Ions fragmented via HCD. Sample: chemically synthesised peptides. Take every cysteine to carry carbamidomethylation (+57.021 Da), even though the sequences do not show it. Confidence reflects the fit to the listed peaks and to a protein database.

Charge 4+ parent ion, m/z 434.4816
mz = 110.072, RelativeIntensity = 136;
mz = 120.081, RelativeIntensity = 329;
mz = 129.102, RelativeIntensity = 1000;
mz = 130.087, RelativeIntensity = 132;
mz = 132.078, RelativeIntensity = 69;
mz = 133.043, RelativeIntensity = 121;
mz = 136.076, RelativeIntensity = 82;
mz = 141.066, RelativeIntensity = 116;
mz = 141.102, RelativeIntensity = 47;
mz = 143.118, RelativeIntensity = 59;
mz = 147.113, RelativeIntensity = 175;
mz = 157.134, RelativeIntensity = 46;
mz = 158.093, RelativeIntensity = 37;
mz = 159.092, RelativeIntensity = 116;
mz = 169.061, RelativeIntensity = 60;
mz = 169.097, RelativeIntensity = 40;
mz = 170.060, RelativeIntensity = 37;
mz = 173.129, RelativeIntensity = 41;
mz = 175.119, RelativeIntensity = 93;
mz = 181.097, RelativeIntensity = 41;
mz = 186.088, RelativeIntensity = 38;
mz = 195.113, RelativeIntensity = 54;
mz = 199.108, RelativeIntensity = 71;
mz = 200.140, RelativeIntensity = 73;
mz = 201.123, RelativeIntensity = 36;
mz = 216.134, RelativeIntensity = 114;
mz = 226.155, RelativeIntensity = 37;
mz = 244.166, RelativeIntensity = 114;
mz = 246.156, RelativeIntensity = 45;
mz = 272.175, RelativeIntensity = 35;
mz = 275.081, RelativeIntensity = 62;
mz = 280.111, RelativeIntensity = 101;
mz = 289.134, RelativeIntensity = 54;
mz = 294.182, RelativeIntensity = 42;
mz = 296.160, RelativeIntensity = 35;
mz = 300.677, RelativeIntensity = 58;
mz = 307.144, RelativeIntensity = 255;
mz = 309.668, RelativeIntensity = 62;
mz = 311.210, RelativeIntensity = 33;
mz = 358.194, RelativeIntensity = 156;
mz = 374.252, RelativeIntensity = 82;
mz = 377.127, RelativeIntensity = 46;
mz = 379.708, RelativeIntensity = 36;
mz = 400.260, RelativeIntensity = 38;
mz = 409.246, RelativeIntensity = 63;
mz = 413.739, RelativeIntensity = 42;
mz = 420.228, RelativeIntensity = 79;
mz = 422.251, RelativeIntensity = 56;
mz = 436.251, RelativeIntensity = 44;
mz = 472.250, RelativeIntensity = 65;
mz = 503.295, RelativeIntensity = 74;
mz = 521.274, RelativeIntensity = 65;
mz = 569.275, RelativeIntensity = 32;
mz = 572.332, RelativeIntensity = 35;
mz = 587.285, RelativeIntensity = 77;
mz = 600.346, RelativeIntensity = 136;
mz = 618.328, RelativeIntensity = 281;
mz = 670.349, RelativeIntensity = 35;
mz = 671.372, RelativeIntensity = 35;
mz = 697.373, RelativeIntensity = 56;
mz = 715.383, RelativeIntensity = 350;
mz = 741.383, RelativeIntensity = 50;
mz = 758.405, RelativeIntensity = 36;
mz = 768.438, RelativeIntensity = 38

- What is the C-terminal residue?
  Lysine (K).

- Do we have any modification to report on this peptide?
  No reportable modification.

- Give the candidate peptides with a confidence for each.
  ANCFSKLAKPPTICK (firm, 99%)

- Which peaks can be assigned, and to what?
  120.081 -> F immonium | 129.102 -> y(1)-H2O | 130.087 -> y(1)-NH3 | 133.043 -> C(cam) immonium | 147.113 -> y(1) | 158.093 -> a(2) | 169.061 -> b(2)-NH3 | 186.088 -> b(2) | 289.134 -> y(2)-H2O | 296.160 -> int(PPT) | 307.144 -> y(2) | 309.668 -> y(5)++ | 358.194 -> y(6)++ | 409.246 -> int(PPTI) | 420.228 -> y(3) | 521.274 -> y(4) | 569.275 -> int(PPTIC) | 618.328 -> y(5) | 697.373 -> y(6)-H2O | 715.383 -> y(6)

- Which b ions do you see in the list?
  b2.